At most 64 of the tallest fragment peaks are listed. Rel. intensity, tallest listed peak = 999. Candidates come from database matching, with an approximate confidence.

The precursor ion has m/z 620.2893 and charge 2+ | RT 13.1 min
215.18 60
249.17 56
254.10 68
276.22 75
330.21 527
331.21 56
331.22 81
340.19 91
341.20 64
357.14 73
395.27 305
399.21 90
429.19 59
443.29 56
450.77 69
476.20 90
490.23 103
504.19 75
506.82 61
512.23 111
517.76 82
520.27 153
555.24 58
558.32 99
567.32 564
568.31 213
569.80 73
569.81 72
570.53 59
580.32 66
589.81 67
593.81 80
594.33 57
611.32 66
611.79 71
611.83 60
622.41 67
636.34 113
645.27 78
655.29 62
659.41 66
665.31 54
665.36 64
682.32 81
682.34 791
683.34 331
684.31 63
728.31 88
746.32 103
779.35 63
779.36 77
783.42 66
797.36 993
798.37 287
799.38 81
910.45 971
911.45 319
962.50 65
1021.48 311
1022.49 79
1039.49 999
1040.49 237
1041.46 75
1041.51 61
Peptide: TVELDN[+0.9840]GDTFK
Reliability: highly likely
Modified residues: deamidation on N6; Elemental formula: C53H82N12O22; Calculated monoisotopic mass: 1238.5667 Da; Bond coverage: 7 of 10; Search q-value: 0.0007; Stretches of unproven order: G7-D8, T9-K11
Marked peaks: y9 1039.49, y7 797.36, y8 910.45, y6 682.34, y5 567.32, b3 330.21, y6 isotope 683.34, y8 isotope 911.45, y3 395.27, y7 isotope 798.37, y9 isotope 1040.49, y5 isotope 568.31, y9^2+ 520.27, b5 558.32, y7^2+ 399.21, y7-18 779.36, y2-18 276.22, y10^2+ 569.80, prec-18^2+ 611.32, y6-17 665.36, b6-18 655.29, b4 443.29

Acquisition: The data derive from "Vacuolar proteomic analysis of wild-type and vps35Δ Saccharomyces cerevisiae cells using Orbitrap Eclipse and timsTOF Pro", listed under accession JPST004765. Sample origin: Saccharomyces cerevisiae. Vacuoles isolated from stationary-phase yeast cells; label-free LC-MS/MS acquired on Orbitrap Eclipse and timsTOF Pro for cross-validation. Conditions of this sample: strain: BY4741; material: isolated vacuoles; genotype: vps35 deletion; time: stationary phase. Cleavage enzyme: trypsin. Fragment m/z values are accurate only to about 0.5.